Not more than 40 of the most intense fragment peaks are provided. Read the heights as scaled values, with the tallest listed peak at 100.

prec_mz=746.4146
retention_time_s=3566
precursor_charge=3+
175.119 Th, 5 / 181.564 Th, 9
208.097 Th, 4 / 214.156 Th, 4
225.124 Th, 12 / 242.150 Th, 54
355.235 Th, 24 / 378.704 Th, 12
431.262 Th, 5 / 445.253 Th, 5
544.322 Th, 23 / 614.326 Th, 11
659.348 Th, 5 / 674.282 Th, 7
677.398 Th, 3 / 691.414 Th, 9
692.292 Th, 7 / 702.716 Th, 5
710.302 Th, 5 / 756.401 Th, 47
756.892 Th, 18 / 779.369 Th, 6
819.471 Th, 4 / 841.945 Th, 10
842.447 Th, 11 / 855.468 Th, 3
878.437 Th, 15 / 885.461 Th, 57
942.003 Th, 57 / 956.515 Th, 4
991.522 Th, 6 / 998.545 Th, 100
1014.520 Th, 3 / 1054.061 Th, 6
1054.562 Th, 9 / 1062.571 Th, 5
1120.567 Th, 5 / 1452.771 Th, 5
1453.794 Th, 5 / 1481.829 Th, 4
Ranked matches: {"LQLISK[Acetyl]GIDRDTVPDVAQAR": 0.99}
Formula: C96H165N29O32; Calculated monoisotopic mass: 2236.2175 Da; Intensity explained: 82%; Protein: ADP-ribosylation factor guanine nucleotide-exchange factor SEC7 (SEC7, P11075); Position in protein: 1194-1213; Order not fixed by the main ion series: G7-D9, R10-D11, A17-A19
Peak identities: y1 at 175.119; a2 at 214.156; b2-NH3 at 225.124; b2 at 242.150; b3 at 355.235; y7(2+) at 378.704; y4 at 445.253; y5 at 544.322; y11(2+) at 614.326; y6 at 659.348; y7 at 756.401; y14(2+) at 756.892; y15(2+) at 841.945; y15(2+) isotope at 842.447; y8 at 855.468; y16(2+) at 885.461; y17(2+) at 942.003; y9 at 956.515; y18(2+) at 998.545; y19-NH3(2+) at 1054.061; y19-NH3(2+) isotope at 1054.562; y19(2+) at 1062.571; b13 at 1481.829

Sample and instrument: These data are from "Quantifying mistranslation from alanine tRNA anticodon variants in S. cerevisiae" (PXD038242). Taxon: Saccharomyces cerevisiae. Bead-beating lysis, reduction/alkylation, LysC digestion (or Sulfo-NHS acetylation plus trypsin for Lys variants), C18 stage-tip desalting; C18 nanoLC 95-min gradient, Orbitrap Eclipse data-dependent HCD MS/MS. Recorded for this sample: material: cells; medium: medium lacking leucine and uracil. The digestion used trypsin. The mass spectrometer used was Orbitrap Eclipse, with HCD as the fragmentation method.